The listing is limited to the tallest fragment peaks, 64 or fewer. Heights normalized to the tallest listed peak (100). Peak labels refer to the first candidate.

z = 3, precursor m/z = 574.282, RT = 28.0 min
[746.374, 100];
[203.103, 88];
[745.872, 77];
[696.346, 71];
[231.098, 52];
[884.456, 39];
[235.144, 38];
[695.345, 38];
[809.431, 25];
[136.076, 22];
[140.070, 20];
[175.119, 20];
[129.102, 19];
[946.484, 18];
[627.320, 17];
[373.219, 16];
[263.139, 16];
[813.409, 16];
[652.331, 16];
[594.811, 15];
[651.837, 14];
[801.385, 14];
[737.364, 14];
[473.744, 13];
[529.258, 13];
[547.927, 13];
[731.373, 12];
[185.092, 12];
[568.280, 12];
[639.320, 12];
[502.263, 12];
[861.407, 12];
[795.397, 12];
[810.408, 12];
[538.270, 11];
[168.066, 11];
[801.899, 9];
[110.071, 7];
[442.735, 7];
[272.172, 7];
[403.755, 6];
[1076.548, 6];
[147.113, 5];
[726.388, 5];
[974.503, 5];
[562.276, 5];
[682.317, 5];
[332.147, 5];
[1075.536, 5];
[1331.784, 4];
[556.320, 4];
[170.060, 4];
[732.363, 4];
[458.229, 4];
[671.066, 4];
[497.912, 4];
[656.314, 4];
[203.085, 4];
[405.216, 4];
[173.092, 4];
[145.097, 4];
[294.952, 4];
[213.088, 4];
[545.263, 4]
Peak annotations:
175.119,y1
272.172,y2
373.219,y3
502.263,y4
639.320,y5
696.346,y6
809.431,y7
405.216,y7++
946.484,y8
473.744,y8++
1075.536,y9
538.270,y9++
594.811,y10++
651.837,y11++
695.345,y12++
745.872,y13++
810.408,y14++
231.098,b2
332.147,b3
529.258,y9-H2O++
737.364,y13-NH3++
801.385,y14-H2O++
213.088,b2-H2O
203.103,a2
568.280,parent-H2O+++
110.071,immonium H
746.374,y13++ M+1
1076.548,y9 M+1
ID: TETSNLEHLGHETPR (confidence 0.99)
Modified residues: none | Calculated mass: 1719.8176 Da | Cleavages seen: 14 of 14 | Protein match: N-acetylglucosamine-1-phosphotransferase subunit gamma (GNPTG, Q9UJJ9) | Location: 274-288 | Taxon: Homo sapiens

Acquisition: This sample is of Homo sapiens origin. Fragmentation type: HCD.